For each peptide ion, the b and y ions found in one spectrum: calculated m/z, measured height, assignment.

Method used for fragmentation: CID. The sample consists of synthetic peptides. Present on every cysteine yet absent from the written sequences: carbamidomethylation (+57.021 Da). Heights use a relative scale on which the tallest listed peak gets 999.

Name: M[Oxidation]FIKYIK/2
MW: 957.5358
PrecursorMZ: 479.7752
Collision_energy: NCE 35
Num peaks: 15
147.113 200 y1
260.197 110 y2
268.649 20 b4(2+)
295.111 230 b2
332.723 20 y5(2+)
350.180 10 b5(2+)
406.722 80 b6(2+)
408.195 390 b3
423.260 280 y3
536.290 60 b4
551.355 380 y4
664.439 689 y5
699.353 230 b5
811.508 150 y6
812.438 999 b6

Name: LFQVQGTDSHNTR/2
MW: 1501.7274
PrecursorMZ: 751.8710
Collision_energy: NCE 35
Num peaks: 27
261.160 70 b2
276.167 90 y2
365.167 20 y6(2+)
389.218 330 b3
390.210 140 y3
444.202 10 y8(2+)
488.287 160 b4
508.231 20 y9(2+)
527.268 120 y4
557.765 70 y10(2+)
614.300 529 y5
616.345 90 b5
621.795 260 y11(2+)
673.367 40 b6
695.329 170 y12(2+)
729.327 220 y6
774.414 20 b7
830.375 160 y7
887.397 999 y8
889.441 80 b8
976.473 20 b9
1015.455 569 y9
1113.532 70 b10
1114.524 390 y10
1227.575 50 b11
1242.582 50 y11
1328.623 40 b12

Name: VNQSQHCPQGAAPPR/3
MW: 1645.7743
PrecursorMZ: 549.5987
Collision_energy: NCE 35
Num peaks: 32
175.119 30 y1
185.116 10 y3(2+)
214.119 70 b2
256.153 10 y5(2+)
272.172 20 y2
342.177 80 b3
347.667 20 b6(2+)
348.693 10 y7(2+)
369.224 370 y3
397.219 240 y8(2+)
427.682 20 b7(2+)
429.209 30 b4
440.262 320 y4
476.209 110 b8(2+)
477.235 180 y9(2+)
511.299 260 y5
540.238 999 b9(2+)
568.320 649 y6
604.267 270 b11(2+)
609.793 100 y11(2+)
639.786 280 b12(2+)
653.309 509 y12(2+)
688.312 40 b13(2+)
694.327 80 b6
696.379 70 y7
717.339 509 y13(2+)
736.839 30 b14(2+)
774.360 80 y14(2+)
793.432 80 y8
854.357 100 b7
951.410 20 b8
953.462 30 y9

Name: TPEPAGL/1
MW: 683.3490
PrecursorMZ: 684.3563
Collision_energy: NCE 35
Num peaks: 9
199.108 10 b2
260.160 80 y3
328.150 90 b3
357.213 999 y4
425.203 20 b4
486.256 150 y5
496.240 200 b5
553.262 190 b6
583.309 90 y6

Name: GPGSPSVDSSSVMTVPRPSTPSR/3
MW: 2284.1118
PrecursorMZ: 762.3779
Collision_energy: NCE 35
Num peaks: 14
299.135 30 b4
614.827 20 y11(2+)
664.361 20 y12(2+)
707.877 20 y13(2+)
751.393 180 y14(2+)
794.909 120 y15(2+)
852.423 210 y16(2+)
901.957 70 y17(2+)
945.473 90 y18(2+)
993.999 999 y19(2+)
996.559 20 y9
1037.515 30 y20(2+)
1057.480 10 b12
1066.026 90 y21(2+)

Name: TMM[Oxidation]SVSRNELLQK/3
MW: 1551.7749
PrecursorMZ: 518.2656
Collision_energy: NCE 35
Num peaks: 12
233.095 50 b2
275.171 10 y2
405.186 10 b7(2+)
494.283 70 y8(2+)
501.340 40 y4
543.817 30 y9(2+)
587.333 120 y10(2+)
630.382 10 y5
639.813 20 b11(2+)
653.263 30 b6
660.851 999 y11(2+)
726.371 70 y12(2+)

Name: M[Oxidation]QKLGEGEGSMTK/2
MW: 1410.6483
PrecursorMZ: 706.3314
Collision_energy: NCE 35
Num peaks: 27
248.160 50 y2
276.101 130 b2
379.201 60 y3
380.687 10 b7(2+)
404.196 100 b3
466.233 40 y4
504.737 80 y10(2+)
517.280 290 b4
523.254 280 y5
568.784 280 y11(2+)
574.302 40 b5
582.755 20 b11(2+)
632.814 40 y12(2+)
633.279 90 b12(2+)
652.297 90 y6
709.319 70 y7
760.366 10 b7
838.361 120 y8
889.408 160 b8
895.383 999 y9
946.430 30 b9
1008.467 779 y10
1033.462 20 b10
1136.562 340 y11
1164.502 100 b11
1264.620 10 y12
1265.550 80 b12

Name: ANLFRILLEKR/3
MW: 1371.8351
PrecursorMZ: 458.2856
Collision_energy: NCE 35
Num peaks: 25
152.111 30 y2(2+)
175.119 50 y1
186.087 160 b2
273.174 70 y4(2+)
299.171 40 b3
301.674 20 b5(2+)
303.214 180 y2
329.716 50 y5(2+)
358.216 30 b6(2+)
414.758 40 b7(2+)
432.257 220 y3
464.309 80 y7(2+)
471.300 10 b8(2+)
535.821 20 b9(2+)
537.843 669 y8(2+)
545.341 410 y4
594.385 999 y9(2+)
599.869 20 b10(2+)
602.341 50 b5
651.406 180 y10(2+)
658.425 80 y5
715.425 100 b6
771.509 10 y6
828.509 50 b7
1070.636 20 b9

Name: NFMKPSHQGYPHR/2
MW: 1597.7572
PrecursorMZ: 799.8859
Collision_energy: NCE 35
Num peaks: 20
262.119 40 b2
393.159 150 b3
409.231 110 y3
539.763 50 y9(2+)
572.294 20 y4
603.810 140 y10(2+)
629.315 70 y5
669.330 120 y11(2+)
742.864 60 y12(2+)
757.374 70 y6
842.398 30 b7
894.433 40 y7
970.456 40 b8
981.465 30 y8
1027.478 10 b9
1078.518 999 y9
1190.541 110 b10
1206.613 80 y10
1337.653 20 y11
1424.653 50 b12

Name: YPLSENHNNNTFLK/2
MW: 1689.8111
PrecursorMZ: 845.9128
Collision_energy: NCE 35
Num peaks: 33
260.197 37 y2
261.123 55 b2
374.207 74 b3
407.265 111 y3
461.239 37 b4
508.313 74 y4
535.239 37 b9(2+)
551.275 55 y9(2+)
590.282 92 b5
592.260 55 b10(2+)
615.797 19 y10(2+)
622.356 111 y5
642.784 111 b11(2+)
659.313 555 y11(2+)
704.325 92 b6
715.855 370 y12(2+)
716.318 333 b12(2+)
736.399 130 y6
764.381 999 y13(2+)
772.860 259 b13(2+)
850.442 74 y7
955.427 111 b8
987.501 259 y8
1069.470 74 b9
1101.544 370 y9
1183.513 92 b10
1230.586 148 y10
1284.560 92 b11
1317.618 351 y11
1430.702 111 y12
1431.629 222 b12
1527.755 55 y13
1544.713 111 b13